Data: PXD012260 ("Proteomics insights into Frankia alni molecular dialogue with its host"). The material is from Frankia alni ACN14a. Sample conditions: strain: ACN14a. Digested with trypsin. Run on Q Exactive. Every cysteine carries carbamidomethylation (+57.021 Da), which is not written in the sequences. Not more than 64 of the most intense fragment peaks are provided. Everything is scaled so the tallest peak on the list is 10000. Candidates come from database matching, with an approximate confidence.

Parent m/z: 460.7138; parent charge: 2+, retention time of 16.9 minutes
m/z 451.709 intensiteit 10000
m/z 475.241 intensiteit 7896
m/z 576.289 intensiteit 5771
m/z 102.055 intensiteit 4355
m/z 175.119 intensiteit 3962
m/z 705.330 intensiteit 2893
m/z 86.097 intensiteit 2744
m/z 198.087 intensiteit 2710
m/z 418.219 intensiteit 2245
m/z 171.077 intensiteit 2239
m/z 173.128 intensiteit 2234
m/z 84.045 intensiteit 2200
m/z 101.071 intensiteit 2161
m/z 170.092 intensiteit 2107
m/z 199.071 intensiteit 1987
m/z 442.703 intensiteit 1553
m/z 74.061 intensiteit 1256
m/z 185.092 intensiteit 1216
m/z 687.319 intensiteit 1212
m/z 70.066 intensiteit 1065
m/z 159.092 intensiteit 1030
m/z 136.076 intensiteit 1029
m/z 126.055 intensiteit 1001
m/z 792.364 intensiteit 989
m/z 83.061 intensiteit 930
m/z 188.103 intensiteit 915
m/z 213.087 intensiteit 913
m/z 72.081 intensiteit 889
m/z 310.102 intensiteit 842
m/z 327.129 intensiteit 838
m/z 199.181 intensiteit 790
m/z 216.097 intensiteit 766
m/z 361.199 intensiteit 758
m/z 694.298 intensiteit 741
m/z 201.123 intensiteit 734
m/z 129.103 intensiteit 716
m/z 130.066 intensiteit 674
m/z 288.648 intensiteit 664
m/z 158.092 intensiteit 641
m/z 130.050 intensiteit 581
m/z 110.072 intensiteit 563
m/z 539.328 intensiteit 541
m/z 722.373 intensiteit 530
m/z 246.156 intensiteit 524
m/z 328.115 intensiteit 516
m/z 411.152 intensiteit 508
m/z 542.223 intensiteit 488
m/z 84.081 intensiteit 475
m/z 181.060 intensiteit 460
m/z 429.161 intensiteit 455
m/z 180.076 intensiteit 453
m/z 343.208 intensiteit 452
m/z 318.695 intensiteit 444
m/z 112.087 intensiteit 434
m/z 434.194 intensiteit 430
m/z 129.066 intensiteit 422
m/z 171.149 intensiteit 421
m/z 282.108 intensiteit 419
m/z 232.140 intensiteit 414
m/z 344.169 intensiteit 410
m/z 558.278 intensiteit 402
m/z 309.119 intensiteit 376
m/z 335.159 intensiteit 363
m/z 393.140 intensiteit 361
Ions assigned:
  74.06 imm T
  84.05 imm E-H2O
  101.07 a1
  102.06 imm E
  112.09 imm R-NH3
  158.09 y1-NH3
  159.09 imm W
  175.12 y1
  188.10 a2
  198.09 b2-H2O
  199.07 b2-NH3
  216.10 b2
  288.65 y5²⁺
  327.13 b3-H2O
  328.12 b3-NH3
  344.17 y2-NH3
  361.20 y2
  418.22 y3
  429.16 b4-NH3
  451.71 p-H2O²⁺
  475.24 y4
  542.22 b6-H2O
  558.28 y5-H2O
  576.29 y5
  687.32 y6-H2O
  705.33 y6
  792.36 y7
Best hit: QSETGGWR (confident)
Calculated mass: 919.4148 Da
Bond coverage: 7 of 7
From protein: Coenzyme Q-binding protein COQ10 START domain-containing protein (FRAAL6787, Q0RAY0)
Species: Frankia alni
Neutral mass: 919.413 Da
Residues whose order the peaks leave open: none